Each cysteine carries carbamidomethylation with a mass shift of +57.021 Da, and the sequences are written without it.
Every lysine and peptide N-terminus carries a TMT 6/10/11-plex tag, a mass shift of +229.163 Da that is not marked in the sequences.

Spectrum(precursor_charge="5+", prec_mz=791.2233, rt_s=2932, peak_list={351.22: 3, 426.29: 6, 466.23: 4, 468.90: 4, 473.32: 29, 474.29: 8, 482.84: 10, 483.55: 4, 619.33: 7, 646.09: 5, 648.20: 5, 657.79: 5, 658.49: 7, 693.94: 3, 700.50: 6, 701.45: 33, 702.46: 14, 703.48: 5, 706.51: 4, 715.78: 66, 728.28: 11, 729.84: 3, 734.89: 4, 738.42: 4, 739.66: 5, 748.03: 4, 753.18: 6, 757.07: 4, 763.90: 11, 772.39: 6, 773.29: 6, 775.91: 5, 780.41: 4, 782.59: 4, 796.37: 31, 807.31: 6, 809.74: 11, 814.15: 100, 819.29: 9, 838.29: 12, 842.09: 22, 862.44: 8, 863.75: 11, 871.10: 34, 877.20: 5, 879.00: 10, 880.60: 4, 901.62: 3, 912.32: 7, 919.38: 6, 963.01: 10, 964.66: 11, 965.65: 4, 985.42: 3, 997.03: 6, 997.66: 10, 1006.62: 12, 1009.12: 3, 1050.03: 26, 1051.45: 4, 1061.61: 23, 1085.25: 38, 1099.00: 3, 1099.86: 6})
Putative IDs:
1. KYTLPPGVDPTQVSSSLSPEGTLTVEAPMPK plus a calcium ion in place of two protons (+37.947 Da), site not determined (90%)
Assigned peaks:
473.32,y(2)
474.29,y(2) isotope
482.84,b(4)^2+
701.45,y(4)
702.46,y(4) isotope
715.78,b(9)^2+
763.90,b(10)^2+
772.39,y(5)
819.29,y(13)^2+
879.00,b(12)^2+
901.62,y(6)
964.66,b(4)
965.65,b(4) isotope
1061.61,b(5)

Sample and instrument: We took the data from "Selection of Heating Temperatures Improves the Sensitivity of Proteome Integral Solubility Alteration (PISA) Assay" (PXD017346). Sample: Homo sapiens. Sample conditions: material: cell line lysate. The proteins had been digested by trypsin. Instrument used: Orbitrap Fusion. Fragmentation used: CID. Expect fragment mass errors of up to 0.5 m/z.